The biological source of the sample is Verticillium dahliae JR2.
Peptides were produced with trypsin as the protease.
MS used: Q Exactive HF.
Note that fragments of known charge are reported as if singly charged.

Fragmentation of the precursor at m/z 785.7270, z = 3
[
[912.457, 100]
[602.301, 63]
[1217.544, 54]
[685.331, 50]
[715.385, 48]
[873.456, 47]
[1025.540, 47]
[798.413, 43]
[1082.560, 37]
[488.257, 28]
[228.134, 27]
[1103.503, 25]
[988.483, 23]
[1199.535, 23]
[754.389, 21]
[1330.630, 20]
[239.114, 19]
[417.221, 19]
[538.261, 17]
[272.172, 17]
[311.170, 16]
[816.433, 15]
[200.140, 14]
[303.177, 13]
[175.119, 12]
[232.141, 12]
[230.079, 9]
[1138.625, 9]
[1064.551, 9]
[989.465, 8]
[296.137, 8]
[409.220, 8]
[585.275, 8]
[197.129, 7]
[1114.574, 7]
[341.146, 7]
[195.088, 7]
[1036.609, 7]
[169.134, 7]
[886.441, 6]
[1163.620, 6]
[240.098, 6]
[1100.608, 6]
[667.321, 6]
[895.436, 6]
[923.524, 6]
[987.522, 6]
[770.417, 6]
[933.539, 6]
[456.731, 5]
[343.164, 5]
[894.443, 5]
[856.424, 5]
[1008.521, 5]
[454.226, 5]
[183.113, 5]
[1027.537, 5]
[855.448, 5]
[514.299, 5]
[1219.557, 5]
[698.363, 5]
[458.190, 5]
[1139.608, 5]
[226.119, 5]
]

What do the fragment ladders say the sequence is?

With a charge of 3+, the precursor at m/z 785.7270 amounts to 2354.159 Da as a neutral molecule.

Series: y; read from: C-terminus; start: water plus a proton (19.018):
y1 175.119: +156.101 = R
y2 232.141: +57.022 = G
y3 303.177: +71.036 = A
y4 417.221: +114.044 = N
y5 488.257: +71.036 = A
y6 602.301: +114.044 = N
y7 715.385: +113.084 = L/I
y8 816.433: +101.048 = T
y9 873.456: +57.023 = G
y10 988.483: +115.027 = D
y11 1103.503: +115.020 = D
y12 1217.544: +114.041 = N
y13 1330.630: +113.086 = L/I
From the end of the y ladder to the whole peptide (MH+): 1024.54 = an unassigned stretch

From the N-terminus, the b series, with one proton (1.007) as its origin:
b2 239.114: +238.107 = a gap (could be H + T, in either order)
b3 296.137: +57.023 = G
b4 409.220: +113.083 = L/I
b5 538.261: +129.041 = E
b6 685.331: +147.070 = F
b7 798.413: +113.082 = L/I
b8 912.457: +114.044 = N
b9 1025.540: +113.083 = L/I
b10 1138.625: +113.085 = L/I

What the steps support is (238.107 Da)GLEFLNLLNDDGTLNANAGR; they leave the rest open. L stands for leucine or isoleucine, which have the same mass.

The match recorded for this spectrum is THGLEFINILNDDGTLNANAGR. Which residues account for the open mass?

The gap of 238.107 is TH, calculated 238.107.
Total: 2354.161 Da calculated, 2354.159 Da from the precursor.

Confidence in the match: 0.99
Fragment matches:
- b8, 912.457
- y6, 602.301
- y12, 1217.544
- b6, 685.331
- y7, 715.385
- y9, 873.456
- b9, 1025.540
- b7, 798.413
- y5, 488.257
- IN internal, 228.134
- y11, 1103.503
- y10, 988.483
- y12-H2O, 1199.535
- y13, 1330.630
- b2, 239.114
- y4, 417.221
- b5, 538.261
- y8, 816.433
- IN-CO internal, 200.140
- y3, 303.177
- y1, 175.119
- y2, 232.141
- ND internal, 230.079
- b10, 1138.625
- b3, 296.137
- b4, 409.220
- y6-NH3, 585.275
- HG internal, 195.088
- b6-H2O, 667.321
- b8-NH3, 895.436
- a7, 770.417
- b8^2, 456.731
- LND internal, 343.164
- b8-H2O, 894.443
- y9-NH3, 856.424
- b9-NH3, 1008.521
- y9-H2O, 855.448
- y7-NH3, 698.363
- LNDD internal, 458.190